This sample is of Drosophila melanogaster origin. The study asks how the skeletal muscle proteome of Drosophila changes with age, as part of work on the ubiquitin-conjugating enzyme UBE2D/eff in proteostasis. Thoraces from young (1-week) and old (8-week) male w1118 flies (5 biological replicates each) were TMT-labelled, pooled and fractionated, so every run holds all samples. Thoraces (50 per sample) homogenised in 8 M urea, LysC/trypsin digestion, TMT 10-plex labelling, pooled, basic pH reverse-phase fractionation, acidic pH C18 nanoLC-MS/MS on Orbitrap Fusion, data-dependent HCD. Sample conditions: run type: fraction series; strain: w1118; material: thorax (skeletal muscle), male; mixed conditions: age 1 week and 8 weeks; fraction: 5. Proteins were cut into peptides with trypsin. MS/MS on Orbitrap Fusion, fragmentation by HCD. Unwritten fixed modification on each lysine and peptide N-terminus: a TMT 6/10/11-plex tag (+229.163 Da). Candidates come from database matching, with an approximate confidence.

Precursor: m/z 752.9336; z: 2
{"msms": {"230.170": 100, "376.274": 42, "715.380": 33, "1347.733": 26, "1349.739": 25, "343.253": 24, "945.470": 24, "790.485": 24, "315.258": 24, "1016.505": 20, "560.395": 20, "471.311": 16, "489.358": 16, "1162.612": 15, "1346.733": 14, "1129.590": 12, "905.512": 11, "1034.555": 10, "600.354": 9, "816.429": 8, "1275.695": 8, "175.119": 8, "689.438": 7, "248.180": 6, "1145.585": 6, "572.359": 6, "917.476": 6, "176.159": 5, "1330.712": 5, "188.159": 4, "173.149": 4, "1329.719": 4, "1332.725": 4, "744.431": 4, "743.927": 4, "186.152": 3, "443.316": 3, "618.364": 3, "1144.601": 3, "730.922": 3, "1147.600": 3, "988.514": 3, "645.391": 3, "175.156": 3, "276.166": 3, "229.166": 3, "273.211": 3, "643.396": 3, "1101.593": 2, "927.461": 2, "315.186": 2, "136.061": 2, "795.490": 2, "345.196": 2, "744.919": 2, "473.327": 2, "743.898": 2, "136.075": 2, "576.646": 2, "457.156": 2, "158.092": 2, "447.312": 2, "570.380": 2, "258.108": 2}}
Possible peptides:
#1 IQEDTEALK (prob. 99%)
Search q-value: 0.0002 | Source protein: Muscle-specific protein 300 kDa (Msp300, M9MRD1) | Measured neutral mass: 1503.853 Da
Ion assignments:
| m/z | ion |
|---|---|
| 230.170 | intact tag |
| 258.108 | internal-QE |
| 315.258 | a1 |
| 343.253 | b1 |
| 376.274 | y1 |
| 443.316 | a2 |
| 471.311 | b2 |
| 489.358 | y2 |
| 560.395 | y3 |
| 572.359 | a3 |
| 600.354 | b3 |
| 689.438 | y4 |
| 715.380 | b4 |
| 743.927 | p-H2O²⁺ |
| 744.431 | p-H2O²⁺+i |
| 790.485 | y5 |
| 816.429 | b5 |
| 905.512 | y6 |
| 917.476 | a6 |
| 927.461 | b6-H2O |
| 945.470 | b6 |
| 988.514 | a7 |
| 1016.505 | b7 |
| 1034.555 | y7 |
| 1101.593 | a8 |
| 1129.590 | b8 |
| 1144.601 | y8-H2O |
| 1145.585 | y8-NH3 |
| 1162.612 | y8 |